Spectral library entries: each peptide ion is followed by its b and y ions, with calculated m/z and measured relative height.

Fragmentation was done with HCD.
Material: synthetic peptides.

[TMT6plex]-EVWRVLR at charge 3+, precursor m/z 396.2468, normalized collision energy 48
1) 175.119	69.0 y1
2) 272.190	2.0 y4 2+
3) 288.203	18.0 y2
4) 359.213	100.0 b1
5) 365.230	4.0 y5 2+
6) 387.271	20.0 y3
7) 400.734	9.0 b4 2+
8) 414.764	4.0 y6 2+
9) 458.281	25.0 b2
10) 644.361	4.0 b3

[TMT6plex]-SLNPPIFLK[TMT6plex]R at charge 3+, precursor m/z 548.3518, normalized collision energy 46
1) 175.119	34.0 y1
2) 317.202	33.0 b1
3) 396.768	1.0 y4 2+
4) 430.286	34.0 b2
5) 501.837	9.0 y6 2+
6) 532.377	3.0 y2
7) 544.329	100.0 b3
8) 550.363	19.0 y7 2+
9) 607.385	2.0 y8 2+
10) 641.382	5.0 b4
11) 645.461	3.0 y3
12) 738.435	1.0 b5
13) 792.529	5.0 y4
14) 851.519	4.0 b6
15) 905.613	3.0 y5
16) 998.587	2.0 b7
17) 1002.666	13.0 y6
18) 1099.719	12.0 y7
19) 1213.762	2.0 y8

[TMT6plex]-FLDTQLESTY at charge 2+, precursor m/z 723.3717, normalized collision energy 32
1) 182.081	15.0 y1
2) 283.129	12.0 y2
3) 370.161	2.0 y3
4) 377.239	5.0 b1
5) 490.323	7.0 b2
6) 605.350	27.0 b3
7) 706.397	19.0 b4
8) 834.456	100.0 b5
9) 947.540	32.0 b6
10) 1076.583	37.0 b7
11) 1163.615	8.0 b8

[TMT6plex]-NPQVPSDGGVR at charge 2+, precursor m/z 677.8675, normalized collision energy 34
1) 175.119	19.0 y1
2) 344.213	90.5 b1
3) 388.230	100.0 y4
4) 569.324	23.8 b3
5) 668.393	47.6 b4
6) 687.342	33.3 y7
7) 786.410	9.5 y8
8) 967.505	28.6 b7
9) 1011.522	66.7 y10
10) 1180.616	4.8 b10

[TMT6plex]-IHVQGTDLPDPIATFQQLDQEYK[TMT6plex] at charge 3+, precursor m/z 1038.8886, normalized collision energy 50
1) 240.660	8.0 b2 2+
2) 290.194	3.0 b3 2+
3) 343.254	59.0 b1
4) 354.224	16.0 b4 2+
5) 376.276	23.0 y1
6) 382.734	7.0 b5 2+
7) 433.258	2.0 b6 2+
8) 480.313	100.0 b2
9) 490.772	27.0 b7 2+
10) 539.339	17.0 y2
11) 547.314	2.0 b8 2+
12) 579.382	40.0 b3
13) 668.382	6.0 y3
14) 707.440	12.0 b4
15) 764.462	5.0 b5
16) 796.440	5.0 y4
17) 865.509	3.0 b6
18) 911.467	4.0 y5
19) 980.536	28.0 b7
20) 1024.551	1.0 y6
21) 1093.620	4.0 b8
22) 1305.700	3.0 b10

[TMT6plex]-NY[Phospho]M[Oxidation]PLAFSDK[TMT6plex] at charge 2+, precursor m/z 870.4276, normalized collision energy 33
1) 344.213	22.0 b1
2) 376.276	100.0 y1
3) 491.303	12.0 y2
4) 503.792	1.0 y7 2+
5) 578.335	24.0 y3
6) 587.243	25.0 b2
7) 725.403	23.0 y4
8) 734.278	16.0 b3
9) 796.440	23.0 y5
10) 909.524	3.0 y6
11) 944.415	6.0 b5
12) 1006.577	27.0 y7
13) 1015.452	5.0 b6
14) 1153.612	2.0 y8
15) 1162.521	3.0 b7
16) 1364.579	8.0 b9

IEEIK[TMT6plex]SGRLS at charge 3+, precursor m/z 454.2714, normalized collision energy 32
1) 243.134	15.0 b2
2) 372.177	5.0 b3
3) 432.257	4.0 y4
4) 438.777	23.0 y6 2+
5) 495.319	26.0 y7 2+
6) 519.289	14.0 y5
7) 559.840	100.0 y8 2+
8) 571.840	2.0 b8 2+
9) 624.361	100.0 y9 2+

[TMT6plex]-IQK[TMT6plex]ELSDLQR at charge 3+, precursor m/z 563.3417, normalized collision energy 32
1) 175.119	25.0 y1
2) 303.178	1.0 y2
3) 343.254	6.0 b1
4) 414.789	4.0 b3 2+
5) 416.262	37.0 y3
6) 471.313	2.0 b2
7) 479.310	15.0 b4 2+
8) 535.852	7.0 b5 2+
9) 579.368	6.0 b6 2+
10) 609.356	3.0 y8 2+
11) 618.321	3.0 y5
12) 636.882	100.0 b7 2+
13) 673.385	12.0 y9 2+
14) 693.424	17.0 b8 2+
15) 731.405	5.0 y6
16) 757.453	21.0 b9 2+
17) 860.447	2.0 y7

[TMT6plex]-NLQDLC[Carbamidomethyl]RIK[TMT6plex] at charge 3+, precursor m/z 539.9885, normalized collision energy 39
1) 323.234	4.0 y3 2+
2) 344.213	60.0 b1
3) 376.276	68.0 y1
4) 403.249	4.0 y4 2+
5) 457.297	38.0 b2
6) 459.791	55.0 y5 2+
7) 489.360	47.0 y2
8) 517.305	3.0 y6 2+
9) 565.303	9.0 b7 2+
10) 581.334	3.0 y7 2+
11) 585.356	22.0 b3
12) 621.845	1.0 b8 2+
13) 637.876	6.0 y8 2+
14) 645.461	1.0 y3
15) 700.383	100.0 b4
16) 805.492	2.0 y4
17) 813.467	12.0 b5
18) 918.576	3.0 y5
19) 973.497	6.0 b6
20) 1033.603	3.0 y6
21) 1161.661	2.0 y7
22) 1274.745	2.0 y8

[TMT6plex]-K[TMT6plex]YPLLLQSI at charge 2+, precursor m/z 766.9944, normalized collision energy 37
1) 132.102	6.0 y1
2) 219.134	7.0 y2
3) 347.193	3.0 y3
4) 480.818	78.0 b4 2+
5) 537.360	100.0 b5 2+
6) 587.428	19.0 b1
7) 593.902	47.0 b6 2+
8) 657.931	30.0 b7 2+
9) 701.447	6.0 b8 2+
10) 750.491	15.0 b2
11) 847.544	2.0 b3
12) 960.628	13.0 b4
13) 1073.712	15.0 b5
14) 1186.796	7.0 b6

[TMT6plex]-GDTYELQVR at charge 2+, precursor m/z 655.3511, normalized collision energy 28
1) 175.119	85.0 y1
2) 274.187	14.0 y2
3) 287.192	13.0 b1
4) 402.219	95.0 b2
5) 454.745	25.0 y7 2+
6) 503.266	16.0 b3
7) 515.330	82.0 y4
8) 644.373	7.0 y5
9) 666.330	25.0 b4
10) 795.372	100.0 b5
11) 807.436	12.0 y6
12) 908.456	93.0 b6
13) 1023.511	5.0 y8
14) 1036.515	51.0 b7
15) 1135.583	28.0 b8

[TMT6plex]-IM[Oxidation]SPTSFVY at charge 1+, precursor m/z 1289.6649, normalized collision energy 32
1) 281.150	4.4 y2
2) 343.254	100.0 b1
3) 490.290	67.6 b2
4) 577.322	66.2 b3
5) 674.374	1.5 b4
6) 713.350	30.9 y6
7) 775.422	26.5 b5
8) 800.383	5.9 y7
9) 862.454	52.9 b6
10) 1009.523	76.5 b7
11) 1108.591	57.4 b8

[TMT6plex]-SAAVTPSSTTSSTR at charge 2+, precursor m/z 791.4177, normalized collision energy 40
1) 175.119	35.0 y1
2) 276.167	8.0 y2
3) 317.202	48.0 b1
4) 363.199	7.0 y3
5) 388.239	55.0 b2
6) 450.231	7.0 y4
7) 459.276	100.0 b3
8) 551.278	6.0 y5
9) 558.345	63.0 b4
10) 652.326	4.0 y6
11) 659.393	61.0 b5
12) 739.358	4.0 y7
13) 826.390	3.0 y8
14) 843.477	5.0 b7
15) 923.443	30.0 y9
16) 930.509	4.0 b8
17) 1024.491	13.0 y10
18) 1031.557	2.0 b9
19) 1123.559	8.0 y11
20) 1194.596	8.0 y12
21) 1265.633	7.0 y13
22) 1407.716	3.0 b13

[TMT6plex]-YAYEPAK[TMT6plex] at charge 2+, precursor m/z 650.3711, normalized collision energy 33
1) 376.276	23.0 y1
2) 393.234	45.0 b1
3) 447.313	4.0 y2
4) 464.271	34.0 b2
5) 544.366	100.0 y3
6) 627.334	25.0 b3
7) 673.408	26.0 y4
8) 756.377	61.0 b4
9) 836.472	23.0 y5
10) 853.429	2.0 b5
11) 907.509	30.0 y6
12) 924.466	6.0 b6